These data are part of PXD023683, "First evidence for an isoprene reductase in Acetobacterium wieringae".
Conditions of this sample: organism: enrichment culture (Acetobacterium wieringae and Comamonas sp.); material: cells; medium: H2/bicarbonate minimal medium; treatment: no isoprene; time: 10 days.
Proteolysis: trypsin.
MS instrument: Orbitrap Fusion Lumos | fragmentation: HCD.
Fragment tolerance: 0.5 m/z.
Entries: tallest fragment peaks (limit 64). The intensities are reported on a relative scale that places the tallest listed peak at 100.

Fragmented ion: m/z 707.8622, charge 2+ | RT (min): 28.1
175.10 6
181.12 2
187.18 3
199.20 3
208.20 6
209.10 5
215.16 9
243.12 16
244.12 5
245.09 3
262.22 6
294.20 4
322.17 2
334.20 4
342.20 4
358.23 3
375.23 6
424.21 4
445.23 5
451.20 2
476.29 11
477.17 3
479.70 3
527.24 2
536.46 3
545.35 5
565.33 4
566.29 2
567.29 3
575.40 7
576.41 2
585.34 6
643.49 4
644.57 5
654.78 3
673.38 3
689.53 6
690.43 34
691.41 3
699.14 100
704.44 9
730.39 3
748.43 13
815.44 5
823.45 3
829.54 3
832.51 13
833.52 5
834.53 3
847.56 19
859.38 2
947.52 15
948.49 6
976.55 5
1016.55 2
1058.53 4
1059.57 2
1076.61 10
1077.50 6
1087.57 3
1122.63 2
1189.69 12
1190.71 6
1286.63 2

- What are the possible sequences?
  QPIEDQEVTISR
Chance of being right: 0.99

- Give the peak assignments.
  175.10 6 y(1)
181.12 2 unknown
187.18 3 unknown
199.20 3 unknown
208.20 6 b(2)-H2O
209.10 5 unknown
215.16 9 unknown
243.12 16 unknown
244.12 5 unknown
245.09 3 unknown
262.22 6 y(2)
294.20 4 unknown
322.17 2 b(3)-NH3
334.20 4 unknown
342.20 4 unknown
358.23 3 y(3)-NH3
375.23 6 y(3)
424.21 4 unknown
445.23 5 unknown
451.20 2 b(4)-NH3
476.29 11 y(4)
477.17 3 y(4) iso1
479.70 3 unknown
527.24 2 unknown
536.46 3 unknown
545.35 5 unknown
565.33 4 b(5)-H2O
566.29 2 unknown
567.29 3 unknown
575.40 7 y(5)
576.41 2 y(5) iso1
585.34 6 unknown
643.49 4 unknown
644.57 5 unknown
654.78 3 unknown
673.38 3 unknown
689.53 6 unknown
690.43 34 unknown
691.41 3 unknown
699.14 100 parent-H2O^2+
704.44 9 y(6)
730.39 3 unknown
748.43 13 unknown
815.44 5 y(7)-NH3
823.45 3 b(7)-NH3
829.54 3 unknown
832.51 13 y(7)
833.52 5 y(7) iso1
834.53 3 unknown
847.56 19 unknown
859.38 2 unknown
947.52 15 y(8)
948.49 6 y(8) iso1
976.55 5 unknown
1016.55 2 unknown
1058.53 4 y(9)-H2O
1059.57 2 unknown
1076.61 10 y(9)
1077.50 6 y(9) iso1
1087.57 3 unknown
1122.63 2 unknown
1189.69 12 y(10)
1190.71 6 y(10) iso1
1286.63 2 y(11)

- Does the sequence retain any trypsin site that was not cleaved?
  No site was missed.

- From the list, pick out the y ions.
  y1, y2, y3, y4, y5, y6, y7, y8, y9, y10 and y11.